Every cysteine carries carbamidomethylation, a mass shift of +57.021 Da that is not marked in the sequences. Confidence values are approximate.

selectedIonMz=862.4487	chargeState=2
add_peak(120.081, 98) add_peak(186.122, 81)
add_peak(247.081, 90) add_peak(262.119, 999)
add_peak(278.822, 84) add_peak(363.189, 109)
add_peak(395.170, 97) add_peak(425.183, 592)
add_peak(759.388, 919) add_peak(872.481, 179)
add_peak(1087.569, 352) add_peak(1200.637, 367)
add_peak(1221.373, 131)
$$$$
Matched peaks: 120.08 -> immonium F; 262.12 -> b2+; 363.19 -> y3+; 425.18 -> b3+; 759.39 -> y7+; 872.48 -> y8+; 1087.57 -> y10+; 1200.64 -> y11+
Likeliest peptide: FNYVLSQLPAEVSEK
Confidence in the match: high
Close rivals: n/a
PTMs: none; Chemical formula: C79H122N18O25; Theoretical neutral mass: 1722.8829 Da; Share of listed intensity explained: 88%; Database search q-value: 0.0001; Protein's organism: Trichoplusia ni; Neutral mass: 1722.883 Da

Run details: Species in the dataset: Spodoptera frugiperda and Trichoplusia ni. The sample: strain: High Five; material: cells; extract: tryptic peptides, high pH reversed-phase prefractionated; method: MaxQuant Andromeda peak list, HCD FTMS. The sample was digested using trypsin. Fragment m/z values are singly charged equivalents where a charge could be assigned, and as recorded otherwise.